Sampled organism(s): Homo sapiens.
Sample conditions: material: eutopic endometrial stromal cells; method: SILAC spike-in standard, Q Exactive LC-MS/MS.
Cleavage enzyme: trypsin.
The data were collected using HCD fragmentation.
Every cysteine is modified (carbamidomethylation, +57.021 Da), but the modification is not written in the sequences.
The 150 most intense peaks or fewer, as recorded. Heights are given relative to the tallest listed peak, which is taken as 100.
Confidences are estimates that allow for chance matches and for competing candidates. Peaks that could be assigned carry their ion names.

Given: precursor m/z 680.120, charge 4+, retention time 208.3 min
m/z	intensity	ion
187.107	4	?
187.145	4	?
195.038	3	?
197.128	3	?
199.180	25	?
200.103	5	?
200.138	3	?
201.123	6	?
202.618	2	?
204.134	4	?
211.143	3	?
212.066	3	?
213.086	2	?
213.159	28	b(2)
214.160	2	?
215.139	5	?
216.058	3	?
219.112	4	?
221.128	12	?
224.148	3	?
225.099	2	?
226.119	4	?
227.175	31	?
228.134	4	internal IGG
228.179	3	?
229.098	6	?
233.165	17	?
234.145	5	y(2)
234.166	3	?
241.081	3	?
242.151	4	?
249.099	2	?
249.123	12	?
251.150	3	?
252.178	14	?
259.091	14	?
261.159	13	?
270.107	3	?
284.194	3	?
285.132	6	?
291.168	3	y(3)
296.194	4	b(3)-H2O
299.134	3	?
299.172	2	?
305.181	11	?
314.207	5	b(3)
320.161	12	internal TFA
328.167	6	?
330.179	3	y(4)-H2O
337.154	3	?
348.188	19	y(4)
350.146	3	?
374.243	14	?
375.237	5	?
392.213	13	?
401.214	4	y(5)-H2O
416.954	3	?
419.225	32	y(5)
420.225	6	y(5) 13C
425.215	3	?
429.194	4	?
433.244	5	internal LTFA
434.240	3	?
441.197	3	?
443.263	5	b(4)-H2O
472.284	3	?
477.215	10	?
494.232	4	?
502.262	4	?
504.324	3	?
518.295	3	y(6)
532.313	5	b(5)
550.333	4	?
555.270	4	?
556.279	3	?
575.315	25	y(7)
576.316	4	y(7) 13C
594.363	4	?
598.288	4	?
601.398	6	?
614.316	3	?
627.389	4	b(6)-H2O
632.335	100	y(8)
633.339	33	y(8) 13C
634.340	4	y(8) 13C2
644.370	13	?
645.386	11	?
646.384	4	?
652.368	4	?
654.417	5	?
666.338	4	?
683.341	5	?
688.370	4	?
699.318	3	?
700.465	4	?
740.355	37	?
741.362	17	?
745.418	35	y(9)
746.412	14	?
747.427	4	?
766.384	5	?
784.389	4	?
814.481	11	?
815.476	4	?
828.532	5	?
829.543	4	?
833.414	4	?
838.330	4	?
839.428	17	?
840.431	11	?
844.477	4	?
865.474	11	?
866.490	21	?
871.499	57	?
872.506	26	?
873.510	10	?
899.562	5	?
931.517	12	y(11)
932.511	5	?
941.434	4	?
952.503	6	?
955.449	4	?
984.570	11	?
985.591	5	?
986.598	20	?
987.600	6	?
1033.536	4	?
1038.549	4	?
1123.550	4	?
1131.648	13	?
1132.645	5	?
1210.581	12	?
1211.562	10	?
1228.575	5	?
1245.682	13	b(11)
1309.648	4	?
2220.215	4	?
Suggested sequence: VLTFALSEEVRPQDTVSVIGGVAGGSK picked at isotope +1 (confidence 0.90)
Calculated monoisotopic mass: 2715.4443 Da
Intensity explained: 31%
From protein: Puromycin-sensitive aminopeptidase (NPEPPS, P55786)
Protein's organism: Homo sapiens